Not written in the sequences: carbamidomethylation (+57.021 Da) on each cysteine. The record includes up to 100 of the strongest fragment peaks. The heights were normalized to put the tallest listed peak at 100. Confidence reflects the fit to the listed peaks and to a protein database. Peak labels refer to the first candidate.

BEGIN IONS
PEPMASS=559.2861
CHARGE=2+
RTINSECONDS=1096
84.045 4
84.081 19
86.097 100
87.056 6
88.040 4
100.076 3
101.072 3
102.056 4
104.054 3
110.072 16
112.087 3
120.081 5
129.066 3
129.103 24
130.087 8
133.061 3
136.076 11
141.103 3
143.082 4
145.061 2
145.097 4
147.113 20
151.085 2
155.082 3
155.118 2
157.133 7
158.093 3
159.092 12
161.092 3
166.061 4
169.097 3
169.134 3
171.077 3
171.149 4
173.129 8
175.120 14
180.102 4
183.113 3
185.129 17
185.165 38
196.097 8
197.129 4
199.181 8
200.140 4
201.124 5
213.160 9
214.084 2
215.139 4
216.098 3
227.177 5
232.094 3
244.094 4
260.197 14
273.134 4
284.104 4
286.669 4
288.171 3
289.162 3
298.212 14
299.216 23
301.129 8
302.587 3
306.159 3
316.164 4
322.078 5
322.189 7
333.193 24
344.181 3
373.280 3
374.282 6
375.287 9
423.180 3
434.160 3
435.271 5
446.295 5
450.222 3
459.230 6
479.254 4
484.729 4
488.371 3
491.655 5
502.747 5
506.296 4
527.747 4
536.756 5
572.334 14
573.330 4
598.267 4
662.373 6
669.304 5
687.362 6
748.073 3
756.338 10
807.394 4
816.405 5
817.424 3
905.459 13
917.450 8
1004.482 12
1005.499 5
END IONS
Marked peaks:
175.120	y(1)+ +R
322.189	y(2)+ +F
435.271	y(3)+ +I
572.334	y(4)+ +H
286.669	y(4)++
687.362	y(5)+ +D
344.181	y(5)++
816.405	y(6)+ +E
917.450	y(7)+ +T
459.230	y(7)++
1004.482	y(8)+ +S
502.747	y(8)++
201.124	b(2)+ +IS
158.093	y(1)-NH3+
450.222	y(7)-H2O++
183.113	b(2)-H2O+
173.129	a(2)+
84.045	immonium E-H2O
86.097	immonium L/I
88.040	immonium D
102.056	immonium E
110.072	immonium H
112.087	immonium R-NH3
120.081	immonium F
Possible identities: {"ISTEDHIFR": 0.99}
Modified residues: none
Elemental formula: C49H76N14O16
Calculated mass: 1116.5564 Da
Error: +1.1 ppm
Backbone bonds with an ion: 8 of 8
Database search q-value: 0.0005
Organism: Plasmodium falciparum
Residues the ladder does not order: none

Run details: The sample was sourced from Plasmodium falciparum 3D7. Immunoprecipitation–mass spectrometry was used to identify interacting partners of Plasmodium falciparum cullin-1. GFP-Trap pull-downs from parasites expressing endogenously GFP-tagged PfCullin-1 were compared with pull-downs from a GFP-expressing control line, in three independent experiments. The sample: material: parasite lysate (asexual erythrocytic stages); genotype: PfCullin-1 GFP knock-in; treatment: GFP-Trap immunoprecipitation; time: asynchronous culture; medium: RPMI 1640-albumax with human erythrocytes; extract: GFP-Trap eluate, in-gel tryptic digest. Digestion protease: trypsin. Precursors were fragmented using HCD; instrument: Q Exactive HF.